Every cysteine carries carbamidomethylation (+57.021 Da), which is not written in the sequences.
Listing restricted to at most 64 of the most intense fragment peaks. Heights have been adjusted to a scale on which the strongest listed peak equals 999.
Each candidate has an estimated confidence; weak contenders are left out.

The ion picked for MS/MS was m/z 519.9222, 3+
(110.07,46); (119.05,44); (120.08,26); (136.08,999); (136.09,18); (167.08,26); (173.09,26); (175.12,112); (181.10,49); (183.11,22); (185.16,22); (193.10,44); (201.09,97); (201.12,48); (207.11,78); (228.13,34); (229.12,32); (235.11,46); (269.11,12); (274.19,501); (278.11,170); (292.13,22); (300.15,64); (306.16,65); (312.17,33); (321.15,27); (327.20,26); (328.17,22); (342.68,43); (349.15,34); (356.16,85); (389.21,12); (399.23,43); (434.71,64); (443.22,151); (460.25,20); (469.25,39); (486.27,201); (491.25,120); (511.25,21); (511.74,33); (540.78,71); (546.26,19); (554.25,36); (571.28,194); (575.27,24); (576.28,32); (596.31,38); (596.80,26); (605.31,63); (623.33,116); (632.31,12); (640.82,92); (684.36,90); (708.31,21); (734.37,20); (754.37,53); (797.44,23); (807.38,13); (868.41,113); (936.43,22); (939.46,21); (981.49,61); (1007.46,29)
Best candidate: GGYAEVLNMHPDVR
Probability: 0.99
PTMs: none
Formula: C67H104N20O21S
Theoretical neutral mass: 1556.7406 Da
Precursor mass error: +2.7 ppm
Intensity explained: 72%
Bonds covered: 11 of 13
Protein: alanine transaminase (PSYICH_LOCUS15622, A0A9P0GGT7)
Protein positions: 353-366
Species: Psylliodes chrysocephalus
Precursor neutral mass: 1556.745 Da
Ions assigned:
y1: 175.12
y2: 274.19
y3: 389.21
y4: 486.27
y5: 623.33
y5(2+): 312.17
y6: 754.37
y7: 868.41
y7(2+): 434.71
y8: 981.49
y8(2+): 491.25
y9(2+): 540.78
y10(2+): 605.31
y11(2+): 640.82
b3: 278.11
b4: 349.15
y10-NH3(2+): 596.80
y11-NH3(2+): 632.31
a4: 321.15
internal AE-CO: 173.09
internal AE: 201.09
internal EV-CO: 201.12
internal YA-CO: 207.11
internal LN: 228.13
internal EV: 229.12
internal YA: 235.11
internal MH: 269.11
internal GYA: 292.13
internal AEV: 300.15
internal VLN: 327.20
imm. H: 110.07
imm. Y: 136.08

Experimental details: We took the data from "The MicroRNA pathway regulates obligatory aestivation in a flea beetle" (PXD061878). The biological source of the sample is Psylliodes chrysocephalus. Sample details: material: whole body, adult females (pool of 4). Proteins were proteolysed with trypsin. Spectra from Q Exactive, fragmentation method HCD.